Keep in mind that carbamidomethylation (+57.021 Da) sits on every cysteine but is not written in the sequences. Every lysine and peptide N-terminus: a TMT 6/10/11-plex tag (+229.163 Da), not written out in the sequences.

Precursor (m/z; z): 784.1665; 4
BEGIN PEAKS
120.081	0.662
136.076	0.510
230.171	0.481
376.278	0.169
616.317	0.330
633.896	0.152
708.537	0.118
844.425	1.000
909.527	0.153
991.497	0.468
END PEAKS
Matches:
  GVDDLDFYIGDEAIDKPTYATK, probable, 90%
Formula: C134[13C]12H224N27[15N]3O45; Theoretical neutral mass: 3132.6475 Da; Backbone bonds with an ion: 6 of 21; Organism: Danio rerio; Neutral mass: 3132.637 Da; Order not fixed by the main ion series: G1-D4, L5-D6, Y8-D15, P17-T21
Annotation:
F immonium 120.08
Y immonium 136.08
whole tag 230.17
y1 376.28
b4 616.32
y7²⁺ 633.90
b6 844.43
y6 909.53
b7 991.50

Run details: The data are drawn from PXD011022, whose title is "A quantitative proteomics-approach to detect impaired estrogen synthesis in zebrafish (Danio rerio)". Derived from Danio rerio. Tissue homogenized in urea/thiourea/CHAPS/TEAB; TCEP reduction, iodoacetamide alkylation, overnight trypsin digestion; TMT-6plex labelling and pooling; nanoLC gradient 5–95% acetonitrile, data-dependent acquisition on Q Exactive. The sample: material: testis; time: 21 days exposure. Proteins were cut into peptides with trypsin. The data come from Q Exactive.